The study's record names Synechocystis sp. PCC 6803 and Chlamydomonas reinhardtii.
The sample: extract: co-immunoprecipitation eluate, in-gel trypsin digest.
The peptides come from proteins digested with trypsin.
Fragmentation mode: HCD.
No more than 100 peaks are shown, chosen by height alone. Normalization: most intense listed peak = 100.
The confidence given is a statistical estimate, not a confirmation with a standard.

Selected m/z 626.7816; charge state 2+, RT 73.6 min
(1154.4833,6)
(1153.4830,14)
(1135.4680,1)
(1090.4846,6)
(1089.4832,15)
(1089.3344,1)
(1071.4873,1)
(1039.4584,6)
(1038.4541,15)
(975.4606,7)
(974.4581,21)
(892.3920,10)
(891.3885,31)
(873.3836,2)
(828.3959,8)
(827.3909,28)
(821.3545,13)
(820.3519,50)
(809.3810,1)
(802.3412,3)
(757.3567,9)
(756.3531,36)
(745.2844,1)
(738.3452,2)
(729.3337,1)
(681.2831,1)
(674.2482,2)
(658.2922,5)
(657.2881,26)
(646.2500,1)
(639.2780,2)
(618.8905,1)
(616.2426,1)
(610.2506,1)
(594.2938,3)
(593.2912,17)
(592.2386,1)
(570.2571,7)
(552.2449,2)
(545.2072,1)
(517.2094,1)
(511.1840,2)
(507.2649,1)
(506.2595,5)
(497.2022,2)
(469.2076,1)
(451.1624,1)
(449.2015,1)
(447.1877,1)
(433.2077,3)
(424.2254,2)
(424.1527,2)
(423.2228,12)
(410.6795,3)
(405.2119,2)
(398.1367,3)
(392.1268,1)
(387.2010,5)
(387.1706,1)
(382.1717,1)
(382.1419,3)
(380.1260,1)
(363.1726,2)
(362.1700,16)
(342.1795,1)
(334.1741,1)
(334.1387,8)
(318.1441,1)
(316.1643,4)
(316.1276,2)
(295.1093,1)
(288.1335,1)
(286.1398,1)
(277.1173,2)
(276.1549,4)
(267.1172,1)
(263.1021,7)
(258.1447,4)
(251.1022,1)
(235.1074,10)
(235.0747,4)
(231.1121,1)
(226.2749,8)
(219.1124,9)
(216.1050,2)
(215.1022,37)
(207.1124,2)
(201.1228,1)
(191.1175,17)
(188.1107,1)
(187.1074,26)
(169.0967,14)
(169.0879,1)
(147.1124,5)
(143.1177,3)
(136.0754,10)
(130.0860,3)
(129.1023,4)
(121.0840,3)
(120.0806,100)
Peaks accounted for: 120.0806 (immonium F), 121.0840 (immonium F+i), 129.1023 (y1-H2O), 130.0860 (y1-NH3), 136.0754 (immonium Y), 147.1124 (y1), 187.1074 (a2), 188.1107 (a2+i), 191.1175 (int(FA-CO)), 207.1124 (int(AY-CO)), 215.1022 (b2), 216.1050 (b2+i), 219.1124 (int(FA)), 235.0747 (int(SM(+15.99))), 235.1074 (int(AY)), 251.1022 (int(YS)), 258.1447 (y2-H2O), 263.1021 (int(DF)), 267.1172 (int(M(+15.99)F-CO)), 276.1549 (y2), 277.1173 (int(FE)), 295.1093 (int(M(+15.99)F)), 334.1387 (int(DFA)), 334.1741 (a3), 362.1700 (b3), 363.1726 (b3+i), 380.1260 (int(YSM(+15.99)-H2O)), 382.1419 (int(SM(+15.99)F)), 382.1717 (int(FAY)), 398.1367 (int(YSM(+15.99))), 405.2119 (y3-H2O), 410.6795 (y6(2+)), 423.2228 (y3), 424.1527 (int(M(+15.99)FE)), 424.2254 (y3+i), 433.2077 (b4), 469.2076 (int(FAYS)), 497.2022 (int(DFAY)), 506.2595 (y4-CH4SO), 507.2649 (y4-CH4SO+i), 511.1840 (int(SM(+15.99)FE)), 545.2072 (int(YSM(+15.99)F)), 552.2449 (y4-H2O), 570.2571 (y4), 593.2912 (y5-CH4SO), 594.2938 (y5-CH4SO+i), 639.2780 (y5-H2O), 657.2881 (y5), 658.2922 (y5+i), 756.3531 (y6-CH4SO), 757.3567 (y6-CH4SO+i), 802.3412 (y6-H2O), 820.3519 (y6), 821.3545 (y6+i), 827.3909 (y7-CH4SO), 828.3959 (y7-CH4SO+i), 873.3836 (y7-H2O), 891.3885 (y7), 892.3920 (y7+i), 974.4581 (y8-CH4SO), 975.4606 (y8-CH4SO+i), 1038.4541 (y8), 1039.4584 (y8+i), 1089.4832 (y9-CH4SO), 1090.4846 (y9-CH4SO+i), 1135.4680 (y9-H2O), 1153.4830 (y9), 1154.4833 (y9+i)
Likeliest peptide: VDFAYSM(+15.99)FEK
Conf.: high
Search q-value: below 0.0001